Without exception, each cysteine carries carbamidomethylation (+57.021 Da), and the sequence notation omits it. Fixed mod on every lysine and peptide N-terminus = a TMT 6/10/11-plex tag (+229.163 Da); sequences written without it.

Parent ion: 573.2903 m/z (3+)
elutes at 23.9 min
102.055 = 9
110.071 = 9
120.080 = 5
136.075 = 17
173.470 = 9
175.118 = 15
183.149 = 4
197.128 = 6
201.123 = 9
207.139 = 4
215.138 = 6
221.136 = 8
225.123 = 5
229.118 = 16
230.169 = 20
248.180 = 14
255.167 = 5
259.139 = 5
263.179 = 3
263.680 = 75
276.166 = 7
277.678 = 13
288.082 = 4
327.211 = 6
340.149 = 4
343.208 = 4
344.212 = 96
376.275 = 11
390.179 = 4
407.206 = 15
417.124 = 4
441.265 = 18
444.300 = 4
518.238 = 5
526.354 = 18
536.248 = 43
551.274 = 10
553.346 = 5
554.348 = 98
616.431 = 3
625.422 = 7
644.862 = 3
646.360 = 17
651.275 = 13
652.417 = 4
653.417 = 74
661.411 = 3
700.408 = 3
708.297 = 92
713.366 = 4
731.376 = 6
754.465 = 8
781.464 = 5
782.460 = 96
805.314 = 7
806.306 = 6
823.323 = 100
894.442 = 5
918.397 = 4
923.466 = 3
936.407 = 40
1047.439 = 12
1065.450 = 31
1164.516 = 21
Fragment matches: 823.323: y7, 554.348: b3, 344.212: b1, 782.460: b5, 708.297: y6, 653.417: b4, 536.248: y4, 936.407: y8, 1065.450: y9, 1164.516: y10, 230.169: tag ion, 441.265: b2, 526.354: a3, 229.118: int(VE), 175.118: y1, 407.206: y3, 651.275: y5, 1047.439: y9-H2O, 201.123: int(VE-CO), 102.055: E immonium, 754.465: a5, 276.166: y2, 625.422: a4, 805.314: y7-H2O, 259.139: y2-NH3, 518.238: y4-H2O, 288.082: int(DGD), 918.397: y8-H2O, 390.179: y3-NH3, 417.124: int(DGDE)
Rank 1: NPIVELDGDEMTR
Chance of being right: 99%
Precursor mass error: -3.8 ppm | Bonds covered: 12 of 12 | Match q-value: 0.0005 | Protein's organism: Chaetomium thermophilum | Stretches of unproven order: none

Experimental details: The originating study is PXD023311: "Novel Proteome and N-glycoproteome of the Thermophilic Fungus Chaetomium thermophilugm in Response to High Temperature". Species sampled: Thermochaetoides thermophila. The sample: strain: CGMCC 3.17990; material: mycelium; medium: CCM medium; time: 3 days growth; temperature: 30, 50 and 55 °C mixed in one TMT set; fraction: 2. The sample was digested using trypsin. Measured on Q Exactive Plus (HCD).